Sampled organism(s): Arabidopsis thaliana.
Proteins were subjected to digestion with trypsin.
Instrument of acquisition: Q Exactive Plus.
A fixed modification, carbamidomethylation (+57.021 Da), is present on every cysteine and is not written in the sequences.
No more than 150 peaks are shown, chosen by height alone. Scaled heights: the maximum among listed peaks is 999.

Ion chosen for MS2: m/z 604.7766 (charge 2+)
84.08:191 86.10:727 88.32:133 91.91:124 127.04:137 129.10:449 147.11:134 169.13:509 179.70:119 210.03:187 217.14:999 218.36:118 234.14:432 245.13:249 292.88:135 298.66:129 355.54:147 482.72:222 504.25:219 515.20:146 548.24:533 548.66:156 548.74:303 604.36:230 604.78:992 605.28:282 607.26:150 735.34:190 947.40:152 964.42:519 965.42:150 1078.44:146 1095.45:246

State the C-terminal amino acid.
Lysine (K)

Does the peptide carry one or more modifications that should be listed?
Negative.

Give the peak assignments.
147.11 is y1 +K; 234.14 is y2 +S; 607.26 is y5 +DEE; 735.34 is y6 +K; 964.42 is y8 +ND; 482.72 is y8++; 1095.45 is y9 +M; 548.24 is y9++; 245.13 is b2 +IM; 129.10 is y1-H2O; 947.40 is y8-NH3; 1078.44 is y9-NH3; 217.14 is a2; 604.78 is parent++; 84.08 is K-NH3 immonium; 86.10 is L/I immonium; 548.74 is y9++ isotope; 605.28 is parent++ isotope; 965.42 is y8 isotope

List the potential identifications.
IMNDKDEESK
Est. probability: 99%
Close rivals: none in contention

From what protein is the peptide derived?
Elongation factor Tu, chloroplastic (TUFA, P17745), residues 422 to 431; the same sequence is also encoded elsewhere (other genes: 2).